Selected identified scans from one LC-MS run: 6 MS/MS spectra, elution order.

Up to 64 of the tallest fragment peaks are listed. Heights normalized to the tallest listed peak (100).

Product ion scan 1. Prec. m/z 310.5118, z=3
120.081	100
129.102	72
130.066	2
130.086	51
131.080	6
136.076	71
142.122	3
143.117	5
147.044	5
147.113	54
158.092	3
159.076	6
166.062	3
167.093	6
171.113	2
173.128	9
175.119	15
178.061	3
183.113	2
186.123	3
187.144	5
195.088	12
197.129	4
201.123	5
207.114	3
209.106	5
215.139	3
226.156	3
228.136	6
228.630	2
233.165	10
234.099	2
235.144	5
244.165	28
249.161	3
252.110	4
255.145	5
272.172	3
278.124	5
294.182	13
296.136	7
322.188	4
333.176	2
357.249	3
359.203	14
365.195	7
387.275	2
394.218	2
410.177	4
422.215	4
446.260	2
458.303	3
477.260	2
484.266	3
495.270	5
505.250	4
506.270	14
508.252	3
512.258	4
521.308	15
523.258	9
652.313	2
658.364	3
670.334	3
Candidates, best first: {"ITGHGGLFK": "high, 99%"}
Theoretical neutral mass: 928.5131 Da
Measured neutral mass: 928.514 Da
What each peak is:
- 147.113: y1
- 294.182: y2
- 521.308: y5
- 658.364: y6
- 215.139: b2
- 523.258: b6
- 129.102: y1-H2O
- 130.086: y1-NH3
- 197.129: b2-H2O
- 505.250: b6-H2O
- 187.144: a2
- 244.165: a3
- 495.270: a6
- 131.080: internal-TG-CO
- 143.117: internal-GL-CO
- 159.076: internal-TG
- 167.093: internal-GH-CO
- 171.113: internal-GL
- 195.088: internal-GH
- 228.136: internal-GGL
- 252.110: internal-GHG
- 278.124: internal-TGH-H2O
- 296.136: internal-TGH
- 365.195: internal-HGGL
- 120.081: imm F

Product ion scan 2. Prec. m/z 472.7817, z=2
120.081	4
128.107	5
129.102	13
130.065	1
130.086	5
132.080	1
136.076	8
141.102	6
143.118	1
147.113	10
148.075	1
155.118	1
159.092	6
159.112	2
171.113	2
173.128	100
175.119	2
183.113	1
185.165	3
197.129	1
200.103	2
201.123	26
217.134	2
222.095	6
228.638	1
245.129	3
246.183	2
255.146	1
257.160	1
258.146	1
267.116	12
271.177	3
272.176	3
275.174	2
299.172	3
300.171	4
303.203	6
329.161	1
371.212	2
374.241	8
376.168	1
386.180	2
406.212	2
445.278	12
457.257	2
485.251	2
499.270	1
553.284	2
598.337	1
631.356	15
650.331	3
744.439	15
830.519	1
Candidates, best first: {"TVIWAAGVK": "high, 99%"}
Theoretical neutral mass: 943.5491 Da
Measured neutral mass: 943.549 Da
What each peak is:
- 147.113: y1
- 246.183: y2
- 303.203: y3
- 374.241: y4
- 445.278: y5
- 631.356: y6
- 744.439: y7
- 201.123: b2
- 129.102: y1-H2O
- 130.086: y1-NH3
- 183.113: b2-H2O
- 173.128: a2
- 200.103: internal-AAG
- 272.176: internal-IW-CO
- 299.172: internal-AAGV
- 300.171: internal-IW
- 329.161: internal-WAA
- 386.180: internal-WAAG
- 159.092: imm W

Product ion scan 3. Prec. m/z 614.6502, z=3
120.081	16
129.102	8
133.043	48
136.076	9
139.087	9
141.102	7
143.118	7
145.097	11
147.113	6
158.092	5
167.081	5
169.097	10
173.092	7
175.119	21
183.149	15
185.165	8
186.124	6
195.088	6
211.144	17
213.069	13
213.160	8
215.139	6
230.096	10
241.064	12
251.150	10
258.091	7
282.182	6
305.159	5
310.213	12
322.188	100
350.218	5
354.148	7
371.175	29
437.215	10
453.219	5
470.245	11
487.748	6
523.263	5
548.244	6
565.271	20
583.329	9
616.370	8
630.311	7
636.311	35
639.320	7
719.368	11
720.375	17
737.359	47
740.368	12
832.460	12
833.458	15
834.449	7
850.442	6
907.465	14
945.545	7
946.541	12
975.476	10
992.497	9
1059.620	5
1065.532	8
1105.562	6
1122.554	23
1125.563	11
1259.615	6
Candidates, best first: {"C(+57.02)PLVLHGGTGLTAQDFR": "high, 99%"}
Theoretical neutral mass: 1840.9254 Da
Measured neutral mass: 1840.929 Da
What each peak is:
- 175.119: y1
- 322.188: y2
- 437.215: y3
- 565.271: y4
- 636.311: y5
- 737.359: y6
- 850.442: y7
- 907.465: y8
- 1065.532: y10
- 1122.554: y11
- 1259.615: y12
- 630.311: y12 2+
- 258.091: b2
- 371.175: b3
- 470.245: b4
- 583.329: b5
- 992.497: b10
- 158.092: y1-NH3
- 305.159: y2-NH3
- 548.244: y4-NH3
- 487.748: b10-H2O 2+
- 133.043: a1
- 230.096: a2
- 145.097: internal-TA-CO
- 173.092: internal-TA
- 183.149: internal-PL-CO
- 185.165: internal-LV-CO
- 195.088: internal-HG
- 211.144: internal-PL
- 213.160: internal-LV
- 215.139: internal-LT
- 251.150: internal-LH
- 310.213: internal-PLV
- 350.218: internal-VLH
- 120.081: imm F

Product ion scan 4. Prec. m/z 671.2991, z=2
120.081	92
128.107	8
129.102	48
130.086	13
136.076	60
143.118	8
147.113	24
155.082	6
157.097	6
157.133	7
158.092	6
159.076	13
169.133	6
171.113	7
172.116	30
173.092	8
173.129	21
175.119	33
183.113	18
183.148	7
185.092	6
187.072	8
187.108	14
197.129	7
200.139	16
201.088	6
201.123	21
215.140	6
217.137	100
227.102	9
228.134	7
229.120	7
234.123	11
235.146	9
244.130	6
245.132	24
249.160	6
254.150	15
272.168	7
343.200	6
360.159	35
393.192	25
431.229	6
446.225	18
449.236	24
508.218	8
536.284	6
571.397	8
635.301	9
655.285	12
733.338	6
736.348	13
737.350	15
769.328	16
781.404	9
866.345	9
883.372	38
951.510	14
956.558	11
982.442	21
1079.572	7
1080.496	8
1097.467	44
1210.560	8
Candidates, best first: {"MLDVNNFDSMR": "high, 99%"}
Theoretical neutral mass: 1340.5853 Da
Measured neutral mass: 1340.584 Da
What each peak is:
- 175.119: y1
- 393.192: y3
- 508.218: y4
- 655.285: y5
- 769.328: y6
- 883.372: y7
- 982.442: y8
- 1097.467: y9
- 1210.560: y10
- 245.132: b2
- 360.159: b3
- 158.092: y1-NH3
- 866.345: y7-NH3
- 217.137: a2
- 201.123: internal-LD-CO
- 229.120: internal-LD
- 120.081: imm F

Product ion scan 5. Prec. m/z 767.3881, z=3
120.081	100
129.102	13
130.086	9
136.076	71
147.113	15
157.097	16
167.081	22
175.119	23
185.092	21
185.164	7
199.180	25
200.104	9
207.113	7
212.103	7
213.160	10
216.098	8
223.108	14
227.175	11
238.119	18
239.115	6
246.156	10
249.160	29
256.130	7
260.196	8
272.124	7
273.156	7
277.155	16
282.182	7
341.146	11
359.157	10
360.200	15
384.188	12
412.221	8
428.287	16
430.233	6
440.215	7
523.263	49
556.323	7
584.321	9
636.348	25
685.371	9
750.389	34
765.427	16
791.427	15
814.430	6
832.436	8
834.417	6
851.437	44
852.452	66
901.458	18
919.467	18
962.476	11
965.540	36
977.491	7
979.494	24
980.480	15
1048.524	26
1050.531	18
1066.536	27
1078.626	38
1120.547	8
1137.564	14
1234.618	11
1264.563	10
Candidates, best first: {"YLLGHTFSFPSAQTNIYNAR": "high, 99%"}
Theoretical neutral mass: 2299.1386 Da
Measured neutral mass: 2299.142 Da
What each peak is:
- 175.119: y1
- 246.156: y2
- 360.200: y3
- 523.263: y4
- 636.348: y5
- 750.389: y6
- 851.437: y7
- 979.494: y8
- 1050.531: y9
- 1137.564: y10
- 1234.618: y11
- 277.155: b2
- 584.321: b5
- 685.371: b6
- 832.436: b7
- 919.467: b8
- 1066.536: b9
- 834.417: y7-NH3
- 962.476: y8-NH3
- 1120.547: y10-NH3
- 814.430: b7-H2O
- 901.458: b8-H2O
- 1048.524: b9-H2O
- 249.160: a2
- 556.323: a5
- 157.097: internal-PS-CO
- 167.081: internal-PS-H2O
- 185.092: internal-PS
- 199.180: internal-LL-CO
- 200.104: internal-AQ
- 216.098: internal-TN
- 227.175: internal-LL
- 238.119: internal-PSA-H2O
- 239.115: internal-HT
- 256.130: internal-PSA
- 384.188: internal-PSAQ
- 120.081: imm F
- 136.076: imm Y

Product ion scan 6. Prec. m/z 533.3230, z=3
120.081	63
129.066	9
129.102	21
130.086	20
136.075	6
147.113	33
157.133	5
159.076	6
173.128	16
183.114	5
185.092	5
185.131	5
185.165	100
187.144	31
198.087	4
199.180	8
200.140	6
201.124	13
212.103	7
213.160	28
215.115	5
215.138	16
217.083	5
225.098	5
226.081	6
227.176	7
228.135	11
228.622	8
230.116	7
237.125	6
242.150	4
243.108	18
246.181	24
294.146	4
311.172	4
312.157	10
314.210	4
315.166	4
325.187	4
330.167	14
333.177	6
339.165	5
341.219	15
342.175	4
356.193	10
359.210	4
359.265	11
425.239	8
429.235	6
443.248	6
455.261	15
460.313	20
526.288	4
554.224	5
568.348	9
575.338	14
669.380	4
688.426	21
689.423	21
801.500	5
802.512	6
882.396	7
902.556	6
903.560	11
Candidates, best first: {"LVQNLQTLLDTLVK": "high, 99%"}
Theoretical neutral mass: 1596.9451 Da
Measured neutral mass: 1596.947 Da
What each peak is:
- 147.113: y1
- 246.181: y2
- 359.265: y3
- 460.313: y4
- 575.338: y5
- 688.426: y6
- 902.556: y8
- 213.160: b2
- 341.219: b3
- 455.261: b4
- 568.348: b5
- 129.102: y1-H2O
- 130.086: y1-NH3
- 185.165: a2
- 187.144: internal-TL-CO
- 199.180: internal-LL-CO
- 200.140: internal-VQ-CO
- 215.115: internal-QN-CO
- 215.138: internal-TL
- 217.083: internal-DT
- 227.176: internal-LL
- 228.135: internal-VQ
- 242.150: internal-LQ
- 243.108: internal-QN
- 312.157: internal-LDT-H2O
- 314.210: internal-TLV
- 330.167: internal-LDT
- 342.175: internal-VQN
- 356.193: internal-QNL
- 429.235: internal-DTLV
- 443.248: internal-TLLD

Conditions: Cleaved with trypsin. Instrument: Q Exactive HF, HCD.